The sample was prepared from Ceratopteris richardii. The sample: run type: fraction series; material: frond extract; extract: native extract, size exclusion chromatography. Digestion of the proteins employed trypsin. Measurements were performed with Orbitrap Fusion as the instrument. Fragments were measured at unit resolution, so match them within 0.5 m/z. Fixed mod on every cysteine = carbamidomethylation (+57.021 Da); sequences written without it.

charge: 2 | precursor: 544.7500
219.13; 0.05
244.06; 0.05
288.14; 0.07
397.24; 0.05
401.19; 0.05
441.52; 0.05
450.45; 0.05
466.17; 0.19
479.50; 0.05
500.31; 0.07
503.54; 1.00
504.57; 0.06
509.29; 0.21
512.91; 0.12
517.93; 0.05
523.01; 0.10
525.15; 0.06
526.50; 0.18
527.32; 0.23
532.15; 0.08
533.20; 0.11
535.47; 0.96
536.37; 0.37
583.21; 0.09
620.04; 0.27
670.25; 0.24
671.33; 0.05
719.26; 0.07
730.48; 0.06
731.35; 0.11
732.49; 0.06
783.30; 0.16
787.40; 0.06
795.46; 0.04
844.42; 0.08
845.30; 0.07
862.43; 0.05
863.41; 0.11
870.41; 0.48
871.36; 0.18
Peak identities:
* 219.13 = b2
* 288.14 = b3-H2O
* 397.24 = y3
* 401.19 = b4-H2O
* 509.29 = y9^2
* 535.47 = precursor-H2O^2
* 583.21 = y5
* 670.25 = y6
* 671.33 = y6+i
* 783.30 = y7
* 870.41 = y8
* 871.36 = y8+i
Likeliest peptide: AM(ox)SLSGESYK 0.99
Chemical formula: C45H73N11O18S | Mass error: -0.1 ppm | Matched intensity: 40% | Cleavages seen: 6 of 9 | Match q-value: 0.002 | Order not fixed by the main ion series: G6-E7, S8-K10